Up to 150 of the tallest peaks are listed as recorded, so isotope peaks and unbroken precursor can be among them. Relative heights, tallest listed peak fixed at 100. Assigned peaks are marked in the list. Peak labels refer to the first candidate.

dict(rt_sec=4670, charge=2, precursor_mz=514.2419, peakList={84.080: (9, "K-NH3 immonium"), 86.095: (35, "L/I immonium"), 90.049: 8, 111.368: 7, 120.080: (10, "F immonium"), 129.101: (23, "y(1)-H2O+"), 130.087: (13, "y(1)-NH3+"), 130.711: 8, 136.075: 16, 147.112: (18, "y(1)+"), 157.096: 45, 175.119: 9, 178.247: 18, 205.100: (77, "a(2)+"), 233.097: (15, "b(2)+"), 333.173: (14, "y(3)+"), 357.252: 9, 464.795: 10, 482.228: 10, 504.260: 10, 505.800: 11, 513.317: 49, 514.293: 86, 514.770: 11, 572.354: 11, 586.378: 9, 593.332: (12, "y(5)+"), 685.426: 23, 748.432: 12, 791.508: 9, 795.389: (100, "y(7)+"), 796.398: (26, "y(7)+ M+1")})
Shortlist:
  TMSDFLGEK [95%]
Modified residues: none; Formula: C44H70N10O16S; Calculated monoisotopic mass: 1026.4692 Da; Share of listed intensity explained: 49%; Neutral mass: 1026.469 Da

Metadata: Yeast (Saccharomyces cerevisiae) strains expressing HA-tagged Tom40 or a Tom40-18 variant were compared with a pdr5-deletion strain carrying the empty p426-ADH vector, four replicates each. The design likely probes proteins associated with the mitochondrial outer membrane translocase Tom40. Sample details: organism: Saccharomyces cerevisiae. Protein digestion was performed with trypsin. Fragmentation: HCD.